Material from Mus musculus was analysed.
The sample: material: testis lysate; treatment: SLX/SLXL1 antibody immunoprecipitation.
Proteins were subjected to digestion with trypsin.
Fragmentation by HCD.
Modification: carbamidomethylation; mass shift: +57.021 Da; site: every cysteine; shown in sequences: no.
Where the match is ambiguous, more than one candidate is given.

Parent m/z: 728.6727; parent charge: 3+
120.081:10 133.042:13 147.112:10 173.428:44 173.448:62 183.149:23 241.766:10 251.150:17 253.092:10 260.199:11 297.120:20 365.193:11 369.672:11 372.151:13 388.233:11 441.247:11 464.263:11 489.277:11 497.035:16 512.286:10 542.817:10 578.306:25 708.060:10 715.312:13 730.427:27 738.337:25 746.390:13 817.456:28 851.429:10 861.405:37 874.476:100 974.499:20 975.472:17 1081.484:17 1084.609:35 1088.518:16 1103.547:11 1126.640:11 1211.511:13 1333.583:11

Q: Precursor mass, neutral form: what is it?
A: Taking the proton mass 1.00728 off the m/z and then multiplying by 3 gives 2182.996 Da.

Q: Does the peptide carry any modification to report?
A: No, there is none to report.

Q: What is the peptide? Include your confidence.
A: HLNVNCLDDELDSFHDLK, 0.99

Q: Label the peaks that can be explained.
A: 120.081: imm. F; 133.042: imm. C(cam); 147.112: y1; 251.150: b2; 260.199: y2; 365.193: b3; 369.672: b6²⁺; 441.247: internal LNVN; 464.263: b4; 512.286: y4; 578.306: b5; 738.337: b6; 746.390: y6; 851.429: b7; 861.405: y7; 974.499: y8; 1081.484: b9; 1103.547: y9; 1333.583: y11

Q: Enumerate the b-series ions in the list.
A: b2, b3, b4, b5, b6, b7 and b9.

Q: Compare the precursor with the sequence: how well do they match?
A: The calculated m/z is 728.6724, so the error is +0.4 ppm.

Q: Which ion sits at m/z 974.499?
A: The ion observed at m/z 974.499 is y8. It represents the last 8 residues (LDSFHDLK), charge 1+.